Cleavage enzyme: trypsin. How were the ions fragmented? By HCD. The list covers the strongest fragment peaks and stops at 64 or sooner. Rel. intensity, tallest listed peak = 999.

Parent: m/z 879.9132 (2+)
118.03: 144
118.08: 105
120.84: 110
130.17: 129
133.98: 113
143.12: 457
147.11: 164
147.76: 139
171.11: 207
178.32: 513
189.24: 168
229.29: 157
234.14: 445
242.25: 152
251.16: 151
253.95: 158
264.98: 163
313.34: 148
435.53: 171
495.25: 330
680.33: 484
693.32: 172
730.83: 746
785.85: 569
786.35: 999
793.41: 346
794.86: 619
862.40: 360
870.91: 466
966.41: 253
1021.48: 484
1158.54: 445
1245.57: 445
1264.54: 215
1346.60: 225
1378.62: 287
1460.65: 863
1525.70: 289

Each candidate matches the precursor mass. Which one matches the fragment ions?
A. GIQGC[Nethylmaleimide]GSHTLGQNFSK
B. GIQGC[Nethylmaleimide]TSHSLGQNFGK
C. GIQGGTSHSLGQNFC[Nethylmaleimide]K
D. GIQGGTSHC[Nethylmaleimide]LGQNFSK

It's D: GIQGGTSHC[Nethylmaleimide]LGQNFSK. Ion matches (b and y): 12 for A, 5 for B, 9 for C and 16 for D.

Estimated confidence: 99%
Explained peaks:
147.11	y1
234.14	y2
495.25	y4
680.33	y6
793.41	y7
1021.48	y8
1158.54	y9
1245.57	y10
1346.60	y11
1460.65	y13
730.83	y13(2+)
794.86	y14(2+)
171.11	b2
966.41	b9
1378.62	b13
1525.70	b14
693.32	y12-18(2+)
785.85	y14-18(2+)
786.35	y14-17(2+)
143.12	a2
870.91	prec-18(2+)